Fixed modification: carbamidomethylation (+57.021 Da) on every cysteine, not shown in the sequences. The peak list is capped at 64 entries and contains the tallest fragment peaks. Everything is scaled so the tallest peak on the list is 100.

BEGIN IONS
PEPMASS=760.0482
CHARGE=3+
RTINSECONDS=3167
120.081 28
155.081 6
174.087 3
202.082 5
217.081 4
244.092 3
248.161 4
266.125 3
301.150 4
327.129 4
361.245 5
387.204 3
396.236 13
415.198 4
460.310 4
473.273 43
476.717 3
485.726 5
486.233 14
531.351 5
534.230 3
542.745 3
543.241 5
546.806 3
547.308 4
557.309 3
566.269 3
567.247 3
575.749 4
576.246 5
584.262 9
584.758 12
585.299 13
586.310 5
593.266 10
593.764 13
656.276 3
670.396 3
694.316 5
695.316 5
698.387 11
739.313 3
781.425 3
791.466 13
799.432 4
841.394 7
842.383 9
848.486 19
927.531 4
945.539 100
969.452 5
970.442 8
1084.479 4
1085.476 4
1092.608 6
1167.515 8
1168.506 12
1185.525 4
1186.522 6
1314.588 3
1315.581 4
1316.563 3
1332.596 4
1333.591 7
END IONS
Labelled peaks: 248.161 y2, 361.245 y3, 460.310 y4, 531.351 y5, 791.466 y7, 396.236 y7++, 848.486 y8, 945.539 y9, 473.273 y9++, 1092.608 y10, 546.806 y10++, 202.082 b2, 301.150 b3, 566.269 b5, 841.394 b7, 969.452 b8, 1084.479 b9, 542.745 b9++, 1185.525 b10, 593.266 b10++, 1332.596 b11, 927.531 y9-H2O, 476.717 b8-NH3++, 534.230 b9-NH3++, 1167.515 b10-H2O, 1168.506 b10-NH3, 584.262 b10-H2O++, 584.758 b10-NH3++, 1314.588 b11-H2O, 1315.581 b11-NH3, 174.087 a2, 155.081 int. PG, 217.081 int. DT, 244.092 int. QD, 266.125 int. QH, 415.198 int. PGPY, 486.233 int. PGPYA, 585.299 int. PGPYAV, 120.081 imm(F), 547.308 y10++ 13C, 593.764 b10++ 13C, 1085.476 b9 13C, 1186.522 b10 13C, 1333.591 b11 13C
Call: NSVQHQFQDTFPGPYAVLTK picked at isotope +1
Reliability: probable, 90%
Modifications: none | Calculated monoisotopic mass: 2276.1226 Da | Backbone bonds with an ion: 14 of 19 | From protein: H2.0-like homeobox protein (HLX, Q14774) | Species: Homo sapiens

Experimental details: Material from Homo sapiens was analysed. The proteins were cleaved with trypsin. Acquired with HCD fragmentation.